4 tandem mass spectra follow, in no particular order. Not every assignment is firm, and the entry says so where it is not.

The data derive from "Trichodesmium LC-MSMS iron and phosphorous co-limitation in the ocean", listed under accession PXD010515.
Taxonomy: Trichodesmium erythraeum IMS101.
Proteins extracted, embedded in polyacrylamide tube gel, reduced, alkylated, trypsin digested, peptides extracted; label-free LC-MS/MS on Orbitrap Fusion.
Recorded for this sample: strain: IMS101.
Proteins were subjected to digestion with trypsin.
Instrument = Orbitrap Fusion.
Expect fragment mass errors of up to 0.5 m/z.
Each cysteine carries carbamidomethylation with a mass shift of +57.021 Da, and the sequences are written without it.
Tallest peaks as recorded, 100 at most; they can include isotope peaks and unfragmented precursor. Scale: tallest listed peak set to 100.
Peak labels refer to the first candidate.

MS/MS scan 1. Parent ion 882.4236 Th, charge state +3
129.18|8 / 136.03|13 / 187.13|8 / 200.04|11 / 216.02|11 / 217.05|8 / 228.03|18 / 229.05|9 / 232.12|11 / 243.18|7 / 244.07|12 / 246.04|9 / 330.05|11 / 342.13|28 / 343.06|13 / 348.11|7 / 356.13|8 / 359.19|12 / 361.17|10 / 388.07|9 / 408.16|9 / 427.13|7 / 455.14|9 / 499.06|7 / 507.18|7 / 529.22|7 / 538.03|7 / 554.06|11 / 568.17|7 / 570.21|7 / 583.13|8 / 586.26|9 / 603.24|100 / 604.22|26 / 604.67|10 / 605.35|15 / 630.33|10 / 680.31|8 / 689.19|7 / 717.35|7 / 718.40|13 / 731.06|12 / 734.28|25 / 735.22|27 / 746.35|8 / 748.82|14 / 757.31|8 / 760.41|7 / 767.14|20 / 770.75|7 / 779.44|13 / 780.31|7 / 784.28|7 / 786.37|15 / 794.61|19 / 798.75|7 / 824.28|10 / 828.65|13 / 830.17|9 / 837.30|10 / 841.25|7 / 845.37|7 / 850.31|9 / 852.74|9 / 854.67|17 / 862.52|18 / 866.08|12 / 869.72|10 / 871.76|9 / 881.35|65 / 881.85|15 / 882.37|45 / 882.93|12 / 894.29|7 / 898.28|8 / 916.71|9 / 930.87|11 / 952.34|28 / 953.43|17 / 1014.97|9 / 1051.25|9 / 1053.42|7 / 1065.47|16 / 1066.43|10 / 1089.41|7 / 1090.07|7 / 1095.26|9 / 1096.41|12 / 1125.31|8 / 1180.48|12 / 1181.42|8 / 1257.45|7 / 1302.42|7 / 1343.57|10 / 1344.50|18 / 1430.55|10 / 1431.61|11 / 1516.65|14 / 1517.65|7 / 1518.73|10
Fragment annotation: immonium Y = 136.03 | a2 = 200.04 | b2 = 228.03 | y2-H2O = 244.07 | b3 = 342.13 | y3 = 359.19 | b4 = 455.14 | y5-NH3 = 586.26 | y5 = 603.24 | y5 13C = 604.22 | y6-NH3 = 717.35 | y6 = 734.28 | y14(2+) = 837.30 | y8 = 952.34 | y8 13C = 953.43 | y9 = 1065.47 | y9 13C = 1066.43 | y10 = 1180.48 | y10 13C = 1181.42 | y11 = 1343.57 | y12 = 1430.55 | y12 13C = 1431.61
Sequence: VQNLCVGEADKSYDLAFMPFPSR at M+1 (prob. 0.99)

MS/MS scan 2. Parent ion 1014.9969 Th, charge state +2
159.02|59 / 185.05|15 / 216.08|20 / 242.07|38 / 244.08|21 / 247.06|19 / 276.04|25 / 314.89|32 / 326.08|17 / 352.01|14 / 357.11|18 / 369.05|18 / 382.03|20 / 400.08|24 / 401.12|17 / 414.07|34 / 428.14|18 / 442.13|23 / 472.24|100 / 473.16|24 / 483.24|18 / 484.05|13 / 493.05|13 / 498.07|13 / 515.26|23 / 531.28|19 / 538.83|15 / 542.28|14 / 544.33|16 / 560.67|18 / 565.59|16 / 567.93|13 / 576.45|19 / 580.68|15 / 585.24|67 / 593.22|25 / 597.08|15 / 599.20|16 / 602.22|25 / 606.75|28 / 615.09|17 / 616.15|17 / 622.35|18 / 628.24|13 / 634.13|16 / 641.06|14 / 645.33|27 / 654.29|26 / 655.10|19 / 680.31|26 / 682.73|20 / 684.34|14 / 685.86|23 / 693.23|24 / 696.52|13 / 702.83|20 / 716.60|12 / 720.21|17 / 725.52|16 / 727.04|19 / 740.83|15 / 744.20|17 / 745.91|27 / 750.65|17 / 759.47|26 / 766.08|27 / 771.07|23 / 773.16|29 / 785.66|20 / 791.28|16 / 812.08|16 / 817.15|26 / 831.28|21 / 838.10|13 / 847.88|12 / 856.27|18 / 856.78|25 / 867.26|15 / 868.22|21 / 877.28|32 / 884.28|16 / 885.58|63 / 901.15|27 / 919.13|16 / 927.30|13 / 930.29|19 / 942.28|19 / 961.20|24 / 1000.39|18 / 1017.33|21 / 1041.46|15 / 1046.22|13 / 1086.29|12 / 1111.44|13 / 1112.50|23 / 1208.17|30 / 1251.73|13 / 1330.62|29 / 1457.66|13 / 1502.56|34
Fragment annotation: immonium W = 159.02 | b2 = 185.05 | b3 = 242.07 | y2 = 276.04 | y3-H2O = 357.11 | a4 = 400.08 | b4 = 428.14 | y4 = 472.24 | y4 13C = 473.16 | y5 = 585.24 | b6 = 628.24 | y8 or y16-H2O(2+) = 885.58 | y9 = 1000.39 | y10-H2O = 1111.44 | y14 = 1502.56
Sequence: IAGWVTGSQEN[Deamidated]GQDLPVEK (prob. 0.98)

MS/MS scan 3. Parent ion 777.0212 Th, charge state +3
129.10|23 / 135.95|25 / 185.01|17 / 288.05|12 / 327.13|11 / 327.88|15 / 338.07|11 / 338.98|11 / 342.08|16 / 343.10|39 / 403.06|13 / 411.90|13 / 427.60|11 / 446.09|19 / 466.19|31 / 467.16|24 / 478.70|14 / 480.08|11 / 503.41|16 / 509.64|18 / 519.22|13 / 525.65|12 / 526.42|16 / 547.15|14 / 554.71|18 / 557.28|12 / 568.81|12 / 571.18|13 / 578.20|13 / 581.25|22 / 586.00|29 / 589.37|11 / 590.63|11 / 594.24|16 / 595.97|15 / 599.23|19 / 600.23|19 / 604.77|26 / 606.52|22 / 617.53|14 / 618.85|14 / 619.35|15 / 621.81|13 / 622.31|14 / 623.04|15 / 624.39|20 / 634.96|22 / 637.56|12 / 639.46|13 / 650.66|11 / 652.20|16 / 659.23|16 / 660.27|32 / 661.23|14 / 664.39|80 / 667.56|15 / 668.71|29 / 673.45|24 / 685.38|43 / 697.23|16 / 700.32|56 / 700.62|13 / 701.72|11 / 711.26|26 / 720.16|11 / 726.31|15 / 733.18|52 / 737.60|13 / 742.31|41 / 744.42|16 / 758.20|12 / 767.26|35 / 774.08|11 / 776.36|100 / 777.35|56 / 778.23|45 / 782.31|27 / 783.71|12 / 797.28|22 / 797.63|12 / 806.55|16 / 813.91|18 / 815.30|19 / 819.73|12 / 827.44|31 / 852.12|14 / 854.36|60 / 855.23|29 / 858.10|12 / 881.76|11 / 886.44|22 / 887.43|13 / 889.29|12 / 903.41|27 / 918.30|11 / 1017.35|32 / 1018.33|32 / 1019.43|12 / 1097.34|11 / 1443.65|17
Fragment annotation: immonium Y = 135.95 | b3 = 343.10 | y7(2+) = 427.60 | y3 = 466.19 | y4 = 581.25 | y6 = 767.26 | b14(2+) = 782.31 | b7 = 797.28 | y7 = 854.36 | y7 13C = 855.23 | y8 = 1017.35
Sequence: VKDPDELN[Deamidated]GDDIYSADDYRK (prob. 0.25)

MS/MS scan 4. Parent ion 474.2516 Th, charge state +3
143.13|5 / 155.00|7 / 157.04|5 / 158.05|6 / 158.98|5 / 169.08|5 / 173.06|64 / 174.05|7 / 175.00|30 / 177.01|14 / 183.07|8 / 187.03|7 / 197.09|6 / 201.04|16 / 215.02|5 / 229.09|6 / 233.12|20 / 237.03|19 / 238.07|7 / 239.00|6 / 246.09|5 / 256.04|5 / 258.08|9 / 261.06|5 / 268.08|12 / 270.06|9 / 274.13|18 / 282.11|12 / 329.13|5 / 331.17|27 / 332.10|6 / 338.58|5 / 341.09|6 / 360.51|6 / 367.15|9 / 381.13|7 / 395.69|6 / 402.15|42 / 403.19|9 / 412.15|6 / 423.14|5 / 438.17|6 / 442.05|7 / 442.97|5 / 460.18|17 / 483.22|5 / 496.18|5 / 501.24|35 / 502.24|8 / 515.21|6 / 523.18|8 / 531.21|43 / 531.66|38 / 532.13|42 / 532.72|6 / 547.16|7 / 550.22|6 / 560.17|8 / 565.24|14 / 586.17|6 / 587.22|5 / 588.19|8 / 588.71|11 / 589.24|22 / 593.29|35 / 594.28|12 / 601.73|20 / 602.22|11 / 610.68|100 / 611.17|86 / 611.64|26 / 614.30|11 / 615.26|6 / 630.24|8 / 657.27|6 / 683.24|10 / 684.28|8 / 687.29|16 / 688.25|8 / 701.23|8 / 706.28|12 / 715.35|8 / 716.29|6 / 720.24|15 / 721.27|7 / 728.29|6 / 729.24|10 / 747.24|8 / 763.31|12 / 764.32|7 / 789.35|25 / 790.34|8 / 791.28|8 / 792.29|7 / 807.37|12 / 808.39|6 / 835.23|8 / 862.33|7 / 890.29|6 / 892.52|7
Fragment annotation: y1-NH3 = 158.05 | a2 = 173.06 | y1 = 175.00 | b2-H2O = 183.07 | b2 = 201.04 | b3 = 258.08 | y2 = 274.13 | y3 = 331.17 | b4-H2O = 341.09 | b5-H2O = 438.17 | y4 = 460.18 | y9(2+) = 483.22 | y5 = 531.21 | y10(2+) = 531.66 | b12-H2O(2+) = 565.24 | y12(2+) = 610.68 | y6 = 630.24 | y7 = 701.23 | b7 = 720.24 | b7 13C = 721.27 | b8 = 791.28 | b9 = 890.29
Sequence: SLGTPIEAVAEGVR with a sodium ion in place of a proton (+21.982 Da); the site is not settled (prob. 0.90)